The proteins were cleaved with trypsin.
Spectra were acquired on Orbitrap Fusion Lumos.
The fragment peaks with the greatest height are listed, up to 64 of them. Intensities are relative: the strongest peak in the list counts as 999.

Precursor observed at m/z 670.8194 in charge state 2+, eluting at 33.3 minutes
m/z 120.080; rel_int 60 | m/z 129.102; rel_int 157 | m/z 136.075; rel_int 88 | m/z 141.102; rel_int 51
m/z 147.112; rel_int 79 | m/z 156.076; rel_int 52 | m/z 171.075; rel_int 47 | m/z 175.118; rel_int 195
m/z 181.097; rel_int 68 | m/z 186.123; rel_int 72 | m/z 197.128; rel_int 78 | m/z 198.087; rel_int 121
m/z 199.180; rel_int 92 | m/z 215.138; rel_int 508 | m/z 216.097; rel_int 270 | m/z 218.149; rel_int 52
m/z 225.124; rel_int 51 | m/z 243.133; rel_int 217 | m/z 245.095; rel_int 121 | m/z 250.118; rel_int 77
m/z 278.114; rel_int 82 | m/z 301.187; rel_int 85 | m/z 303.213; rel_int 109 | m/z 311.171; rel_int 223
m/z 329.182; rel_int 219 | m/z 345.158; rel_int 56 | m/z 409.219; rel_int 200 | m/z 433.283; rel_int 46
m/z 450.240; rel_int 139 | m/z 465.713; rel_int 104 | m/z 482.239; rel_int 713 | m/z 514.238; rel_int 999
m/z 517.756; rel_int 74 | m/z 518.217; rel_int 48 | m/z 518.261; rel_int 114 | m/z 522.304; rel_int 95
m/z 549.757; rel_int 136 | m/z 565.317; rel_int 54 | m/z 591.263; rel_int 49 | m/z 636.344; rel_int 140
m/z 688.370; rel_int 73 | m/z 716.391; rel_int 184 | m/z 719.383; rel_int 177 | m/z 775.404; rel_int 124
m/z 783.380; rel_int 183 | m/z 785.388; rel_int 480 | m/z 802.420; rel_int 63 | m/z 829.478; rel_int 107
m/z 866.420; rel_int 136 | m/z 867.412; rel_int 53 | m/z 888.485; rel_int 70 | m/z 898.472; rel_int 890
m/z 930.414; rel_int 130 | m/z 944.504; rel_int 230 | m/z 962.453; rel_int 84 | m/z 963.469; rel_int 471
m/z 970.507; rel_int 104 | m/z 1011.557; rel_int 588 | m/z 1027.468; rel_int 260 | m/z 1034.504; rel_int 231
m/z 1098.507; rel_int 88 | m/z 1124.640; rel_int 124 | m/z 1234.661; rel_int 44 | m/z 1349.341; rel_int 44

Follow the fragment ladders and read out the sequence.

With m/z 670.8194 and charge 2+, the precursor has a neutral mass of 1339.624 Da.

In the y series, reading runs from the C-terminus and begins at water plus a proton (19.018):
y1 175.118: +156.100 = R
y3 409.219: +234.101 = a gap that fits A + Y, or F + S, or H + P (order open)
y4 522.304: +113.085 = L/I
y5 636.344: +114.040 = N
y6 783.380: +147.036 = M(+15.99)
y7 930.414: +147.034 = M(+15.99)
y8 1027.468: +97.054 = P
y9 1098.507: +71.039 = A
MH+ minus the last y ion: 242.12 = a gap that fits E + L/I, or K + N (order open)

These steps get as far as [242.12 Da]APM[Oxidation]M[Oxidation]NL[234.101 Da]R, leaving the gaps open. Read L as L or I.

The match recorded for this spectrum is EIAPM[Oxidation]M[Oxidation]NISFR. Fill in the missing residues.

242.12 Da is EI, whose residues add up to 242.127.
234.101 Da is SF, whose residues add up to 234.100.
Calculated mass 1339.626 Da; observed 1339.624 Da.

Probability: 0.99
Peaks accounted for:
* 514.24 = y8++
* 482.24 = y8-CH4SO++
* 215.14 = a2
* 963.47 = y8-CH4SO
* 1027.47 = y8
* 1034.50 = y9-CH4SO
* 243.13 = b2
* 409.22 = y3
* 175.12 = y1
* 783.38 = y6
* 719.38 = y6-CH4SO
* 636.34 = y5
* 549.76 = y9++
* 866.42 = y7-CH4SO
* 930.41 = y7
* 465.71 = y7++
* 522.30 = y4
* 1098.51 = y9
* 517.76 = y9-CH4SO++
* 120.08 = imm(F)
* 225.12 = b2-H2O